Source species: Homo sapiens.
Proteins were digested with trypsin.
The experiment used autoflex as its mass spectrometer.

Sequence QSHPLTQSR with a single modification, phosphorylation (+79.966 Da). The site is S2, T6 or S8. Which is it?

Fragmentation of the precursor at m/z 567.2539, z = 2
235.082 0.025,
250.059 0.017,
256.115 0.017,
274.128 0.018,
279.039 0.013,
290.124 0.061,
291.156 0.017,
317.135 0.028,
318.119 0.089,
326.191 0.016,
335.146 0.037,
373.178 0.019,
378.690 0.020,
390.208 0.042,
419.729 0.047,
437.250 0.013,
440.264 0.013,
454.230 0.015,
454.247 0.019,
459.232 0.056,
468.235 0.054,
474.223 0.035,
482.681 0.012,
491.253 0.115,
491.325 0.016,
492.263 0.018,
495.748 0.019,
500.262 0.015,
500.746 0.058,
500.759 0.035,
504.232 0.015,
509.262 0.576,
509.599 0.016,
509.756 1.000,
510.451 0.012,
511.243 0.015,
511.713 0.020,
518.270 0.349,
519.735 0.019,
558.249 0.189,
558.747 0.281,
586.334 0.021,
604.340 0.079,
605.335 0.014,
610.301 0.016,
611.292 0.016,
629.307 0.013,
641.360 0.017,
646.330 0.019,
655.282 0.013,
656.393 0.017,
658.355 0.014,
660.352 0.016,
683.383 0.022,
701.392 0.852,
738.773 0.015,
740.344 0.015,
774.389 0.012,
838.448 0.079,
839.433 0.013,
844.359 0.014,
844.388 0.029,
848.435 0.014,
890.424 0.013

Site: S2. Peptide: QS[Phospho]HPLTQSR. The modification must be on S2, not on T6, to fit y4 at 491.253, y5 at 604.340 and y6 at 701.392. With the modification on S2 there is a fit to y4 at 491.253, y5 at 604.340 and y6 at 701.392; with it on S8 there is not.

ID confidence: 0.99
Ion assignments: b2-NH3 279.04, b3-H3PO4 335.15, y3-NH3 373.18, y3 390.21, y7++ 419.73, y4 491.25, p-H3PO4++ 518.27, p-H2O++ 558.25, p-NH3++ 558.75, y5-H2O 586.33, y5 604.34, b6-H3PO4 646.33, y6-H2O 683.38, y6 701.39, b7-H3PO4 774.39, y7 838.45